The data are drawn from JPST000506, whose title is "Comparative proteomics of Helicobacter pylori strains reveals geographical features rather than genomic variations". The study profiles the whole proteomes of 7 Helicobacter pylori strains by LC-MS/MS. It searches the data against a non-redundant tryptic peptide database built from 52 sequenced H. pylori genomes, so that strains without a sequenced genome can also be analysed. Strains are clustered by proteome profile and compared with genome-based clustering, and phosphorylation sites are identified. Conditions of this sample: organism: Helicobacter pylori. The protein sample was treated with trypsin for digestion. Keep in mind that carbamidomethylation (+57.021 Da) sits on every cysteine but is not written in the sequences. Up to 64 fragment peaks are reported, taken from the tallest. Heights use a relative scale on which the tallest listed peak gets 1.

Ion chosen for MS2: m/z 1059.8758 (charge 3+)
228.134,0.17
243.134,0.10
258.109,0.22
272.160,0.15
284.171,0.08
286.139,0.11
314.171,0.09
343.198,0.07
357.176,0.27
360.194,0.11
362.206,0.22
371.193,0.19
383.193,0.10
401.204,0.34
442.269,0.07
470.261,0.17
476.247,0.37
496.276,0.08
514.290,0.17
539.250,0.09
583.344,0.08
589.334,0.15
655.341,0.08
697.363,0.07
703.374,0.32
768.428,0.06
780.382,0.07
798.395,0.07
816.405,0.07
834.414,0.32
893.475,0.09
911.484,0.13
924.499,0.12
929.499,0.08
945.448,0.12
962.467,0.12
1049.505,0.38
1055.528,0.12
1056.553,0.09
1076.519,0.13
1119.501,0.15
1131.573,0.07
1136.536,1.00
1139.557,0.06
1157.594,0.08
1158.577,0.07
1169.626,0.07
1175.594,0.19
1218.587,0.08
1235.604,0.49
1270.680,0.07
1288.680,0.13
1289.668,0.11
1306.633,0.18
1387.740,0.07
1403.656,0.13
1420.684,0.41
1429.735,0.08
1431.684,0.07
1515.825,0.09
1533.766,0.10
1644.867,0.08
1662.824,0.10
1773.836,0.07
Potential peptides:
* SLAEINSTIM(+15.99)VIVQEINAVSSQMNLNSQK (99%)
Modified residues: oxidation on M10
Precursor mass error: -0.0 ppm
Intensity explained: 84%
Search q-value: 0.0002
Neutral mass: 3176.606 Da
Stretches of unproven order: S1-A3, N6-T8, S27-K29
What each peak is: 228.134 -> int(IN), 243.134 -> int(EI), 258.109 -> int(QE), 272.160 -> b3+, 314.171 -> int(LAE), 357.176 -> int(EIN), 360.194 -> int(IM(+15.99)V), 362.206 -> y3+, 371.193 -> int(QEI), 383.193 -> b4-H2O+, 401.204 -> b4+, 470.261 -> int(IVQE), 476.247 -> y4+, 496.276 -> b5-H2O+, 514.290 -> b5+, 589.334 -> y5+, 697.363 -> b7-H2O+, 703.374 -> y6+, 798.395 -> b8-H2O+, 816.405 -> b8+, 834.414 -> y7+, 911.484 -> b9-H2O+, 929.499 -> b9+, 945.448 -> y8-NH3+, 962.467 -> y8+, 1049.505 -> y9+, 1076.519 -> b10+, 1119.501 -> y10-NH3+, 1136.536 -> y10+, 1157.594 -> b11-H2O+, 1158.577 -> b11-NH3+, 1175.594 -> b11+, 1218.587 -> y11-NH3+, 1235.604 -> y11+, 1270.680 -> b12-H2O+, 1288.680 -> b12+, 1306.633 -> y12+, 1387.740 -> b13+, 1403.656 -> y13-NH3+, 1420.684 -> y13+, 1515.825 -> b14+, 1533.766 -> y14+, 1644.867 -> b15+, 1662.824 -> y15+, 1773.836 -> y16-NH3+